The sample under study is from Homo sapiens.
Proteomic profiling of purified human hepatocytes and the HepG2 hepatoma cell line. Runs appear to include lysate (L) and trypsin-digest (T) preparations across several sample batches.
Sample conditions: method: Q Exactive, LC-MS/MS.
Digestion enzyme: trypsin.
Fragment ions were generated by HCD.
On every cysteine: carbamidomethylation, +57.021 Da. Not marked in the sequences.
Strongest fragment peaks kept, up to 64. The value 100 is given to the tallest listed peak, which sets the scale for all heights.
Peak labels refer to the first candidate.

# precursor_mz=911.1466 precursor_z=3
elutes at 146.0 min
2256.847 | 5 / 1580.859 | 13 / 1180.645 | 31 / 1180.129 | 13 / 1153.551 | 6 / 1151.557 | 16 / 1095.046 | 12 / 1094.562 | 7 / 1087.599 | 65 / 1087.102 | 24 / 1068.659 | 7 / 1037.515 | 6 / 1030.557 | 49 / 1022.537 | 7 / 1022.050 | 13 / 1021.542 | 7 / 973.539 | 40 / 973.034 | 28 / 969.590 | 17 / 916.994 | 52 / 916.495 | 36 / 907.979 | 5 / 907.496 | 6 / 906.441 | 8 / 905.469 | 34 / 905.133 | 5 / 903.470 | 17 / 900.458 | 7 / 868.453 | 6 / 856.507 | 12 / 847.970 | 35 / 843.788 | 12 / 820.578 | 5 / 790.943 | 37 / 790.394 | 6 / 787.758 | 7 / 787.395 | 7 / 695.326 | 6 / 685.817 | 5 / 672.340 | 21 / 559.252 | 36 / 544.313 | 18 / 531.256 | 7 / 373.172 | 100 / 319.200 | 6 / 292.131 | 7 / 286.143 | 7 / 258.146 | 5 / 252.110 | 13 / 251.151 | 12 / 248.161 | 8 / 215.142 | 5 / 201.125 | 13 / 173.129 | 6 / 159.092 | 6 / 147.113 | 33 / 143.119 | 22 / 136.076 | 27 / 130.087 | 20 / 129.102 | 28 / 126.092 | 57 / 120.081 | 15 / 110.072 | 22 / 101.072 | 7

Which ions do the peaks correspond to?
* 147.113 = y1+ +K
* 248.161 = y2+ +T
* 319.200 = y3+ +A
* 544.313 = y5+ +PQ
* 856.507 = y8+ +GRV
* 969.590 = y9+ +I
* 1068.659 = y10+ +V
* 1580.859 = y15+
* 790.943 = y15++
* 847.970 = y16++ +N
* 916.495 = y17++ +H
* 973.034 = y18++ +I
* 1030.557 = y19++ +D
* 1087.102 = y20++ +I
* 1180.129 = y21++ +W
* 373.172 = b3+ +(ac)-SDK
* 559.252 = b4+ +W
* 672.340 = b5+ +I
* 900.458 = b7+ +DI
* 1037.515 = b8+ +H
* 1151.557 = b9+ +N
* 1094.562 = b19++
* 129.102 = y1-H2O+
* 130.087 = y1-NH3+
* 907.496 = y17-H2O++
* 907.979 = y17-NH3++
* 1021.542 = y19-H2O++
* 1022.050 = y19-NH3++
* 531.256 = a4+
* 905.133 = p-H2O+++
* 905.469 = p-NH3+++
* 251.151 = int. IH
* 252.110 = int. HN
* 101.072 = imm(Q)
* 110.072 = imm(H)
* 159.092 = imm(W)
* 916.994 = y17++ 13C
* 973.539 = y18++ 13C

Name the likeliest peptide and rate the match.
(ac)-SDKWIDIHNPATNEVIGRVPQATK
Estimated probability: 0.99

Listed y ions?
y1, y2, y3, y5, y8, y9, y10, y15, y16, y17, y18, y19, y20 and y21.